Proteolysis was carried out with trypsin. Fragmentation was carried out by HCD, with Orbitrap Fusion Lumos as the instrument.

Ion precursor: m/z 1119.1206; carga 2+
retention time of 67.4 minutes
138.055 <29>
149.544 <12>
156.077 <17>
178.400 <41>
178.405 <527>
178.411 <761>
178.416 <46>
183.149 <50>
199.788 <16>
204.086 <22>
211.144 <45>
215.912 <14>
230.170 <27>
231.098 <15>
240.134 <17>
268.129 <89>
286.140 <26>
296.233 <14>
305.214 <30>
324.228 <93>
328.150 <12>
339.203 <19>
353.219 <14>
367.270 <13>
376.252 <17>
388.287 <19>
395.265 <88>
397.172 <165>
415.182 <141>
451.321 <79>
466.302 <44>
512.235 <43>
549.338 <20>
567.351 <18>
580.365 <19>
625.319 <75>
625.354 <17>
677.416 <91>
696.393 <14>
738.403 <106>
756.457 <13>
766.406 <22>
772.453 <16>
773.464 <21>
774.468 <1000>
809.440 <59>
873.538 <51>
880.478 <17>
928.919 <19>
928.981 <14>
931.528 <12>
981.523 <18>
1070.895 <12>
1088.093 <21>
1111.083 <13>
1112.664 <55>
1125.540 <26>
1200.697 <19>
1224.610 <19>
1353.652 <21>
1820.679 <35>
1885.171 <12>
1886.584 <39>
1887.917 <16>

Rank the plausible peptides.
1) [Acetyl]-AATEPILAATGSPAAVPPEK[TMTpro], 0.99

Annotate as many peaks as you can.
ion	m/z
y1	451.321
y2	580.365
y3	677.416
y4	774.468
y5	873.538
y8	1112.664
b3	286.140
b4	415.182
b5	512.235
b6	625.319
b7	738.403
b8	809.440
b9	880.478
b10	981.523
y4-H2O	756.457
b3-H2O	268.129
b4-H2O	397.172
int(PI-CO)	183.149
int(PI)	211.144
int(TE)	231.098
int(PAA)	240.134
int(PIL)	324.228
int(TEP)	328.150
int(PAAV)	339.203
int(PILA)	395.265
int(PILAA)	466.302
int(PILAAT)	567.351
tag ion	305.214

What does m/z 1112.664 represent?
m/z 1112.664 corresponds to y8, i.e. the last 8 residues (PAAVPPEK), charge 1+.

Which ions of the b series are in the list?
b3, b4, b5, b6, b7, b8, b9 and b10.